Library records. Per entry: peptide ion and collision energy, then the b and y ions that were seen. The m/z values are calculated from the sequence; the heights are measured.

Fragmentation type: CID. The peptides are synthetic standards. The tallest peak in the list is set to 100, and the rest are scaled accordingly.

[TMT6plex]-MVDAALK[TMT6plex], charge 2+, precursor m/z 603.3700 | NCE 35
361.21	24	b1+
376.28	29	y1+
460.28	16	b2+
489.36	18	y2+
560.40	16	y3+
575.31	100	b3+
631.43	86	y4+
646.34	12	b4+
717.38	20	b5+
746.46	29	y5+
830.46	13	b6+
845.53	28	y6+

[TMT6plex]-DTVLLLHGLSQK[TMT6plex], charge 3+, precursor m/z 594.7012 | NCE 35
345.20	2	b1+
376.28	37	y1+
446.24	2	b2+
449.77	45	y6++
504.33	19	y2+
506.31	9	y7++
511.32	53	b7++
539.83	100	b8++
545.31	8	b3+
562.85	3	y8++
591.37	1	y3+
619.40	1	y9++
639.88	15	b10++
658.40	21	b4+
668.93	1	y10++
703.91	10	b11++
704.45	29	y4+
719.45	2	y11++
761.47	84	y5+
771.48	45	b5+
884.57	70	b6+
898.53	12	y6+
1021.62	2	b7+

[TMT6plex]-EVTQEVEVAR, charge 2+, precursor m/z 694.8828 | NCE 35
246.16	3	y2+
287.17	1	y5++
345.22	50	y3+
359.21	70	b1+
458.28	60	b2+
466.25	2	y8++
474.27	12	y4+
515.78	6	y9++
559.33	21	b3+
573.34	66	y5+
687.39	100	b4+
702.38	7	y6+
816.43	91	b5+
830.44	17	y7+
915.50	37	b6+
931.48	58	y8+
1030.55	57	y9+
1044.54	83	b7+
1143.61	28	b8+
1214.65	42	b9+

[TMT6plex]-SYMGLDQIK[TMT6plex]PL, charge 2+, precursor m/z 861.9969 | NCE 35
317.20	3	b1+
471.79	1	y6++
480.27	6	b2+
586.41	8	y3+
611.31	7	b3+
668.33	5	b4+
699.50	4	y4+
747.92	100	b9++
781.41	7	b5+
796.45	6	b10++
827.56	20	y5+
896.44	37	b6+
942.58	6	y6+
1024.50	10	b7+
1055.67	2	y7+
1112.69	8	y8+
1137.58	12	b8+
1243.73	4	y9+
1406.79	3	y10+
1494.84	3	b9+

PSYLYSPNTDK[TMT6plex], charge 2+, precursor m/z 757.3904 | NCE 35
348.16	13	b3+
376.28	14	y1+
402.23	3	y5++
461.24	14	b4+
491.30	3	y2+
527.27	5	y7++
592.35	3	y3+
624.30	24	b5+
665.35	11	y9++
706.39	3	y4+
708.86	2	y10++
711.33	25	b6+
803.45	100	y5+
890.48	90	y6+
1053.54	43	y7+
1138.51	5	b10+
1166.63	8	y8+

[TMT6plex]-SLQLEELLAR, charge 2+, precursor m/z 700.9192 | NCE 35
246.16	3	y2+
301.19	1	y5++
317.20	21	b1+
359.24	8	y3+
422.25	2	y7++
430.29	21	b2+
472.32	63	y4+
486.28	4	y8++
542.82	2	y9++
558.34	43	b3+
601.37	62	y5+
671.43	62	b4+
730.41	21	y6+
800.47	54	b5+
843.49	33	y7+
929.51	100	b6+
971.55	30	y8+
1042.60	46	b7+
1084.64	30	y9+
1155.68	29	b8+
1226.72	23	b9+

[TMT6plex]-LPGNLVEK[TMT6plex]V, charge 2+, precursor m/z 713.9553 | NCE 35
343.25	40	b1+
440.31	1	b2+
475.34	14	y2+
497.33	1	b3+
542.83	12	y8++
604.39	13	y3+
611.37	5	b4+
655.42	18	b8++
703.46	8	y4+
724.46	3	b5+
816.54	4	y5+
823.52	4	b6+
930.58	2	y6+
952.57	9	b7+
987.60	3	y7+
1084.66	100	y8+

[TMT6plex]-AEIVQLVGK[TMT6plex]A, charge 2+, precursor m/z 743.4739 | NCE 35
301.21	9	b1+
430.25	41	b2+
447.31	9	y2+
504.33	48	y3+
543.33	37	b3+
603.40	36	y4+
642.40	35	b4+
698.95	100	b9++
716.49	26	y5+
770.46	37	b5+
844.55	31	y6+
883.55	37	b6+
943.61	35	y7+
982.61	33	b7+
1039.63	7	b8+
1056.70	22	y8+
1185.74	11	y9+

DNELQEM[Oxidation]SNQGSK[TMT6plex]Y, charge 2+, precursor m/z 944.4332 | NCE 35
359.12	12	b3+
472.20	17	b4+
539.34	40	y2+
580.28	1	y8++
600.26	16	b5+
626.37	25	y3+
644.81	5	y9++
683.39	100	y4+
708.83	25	y10++
729.30	20	b6+
765.38	52	y11++
811.45	39	y5+
829.90	19	y12++
853.90	87	b13++
876.34	24	b7+
886.92	7	y13++
925.49	39	y6+
963.37	6	b8+
1012.53	75	y7+
1077.42	10	b9+
1159.56	53	y8+
1205.47	36	b10+
1262.50	10	b11+
1288.60	72	y9+
1349.53	12	b12+
1416.66	28	y10+
1529.75	2	y11+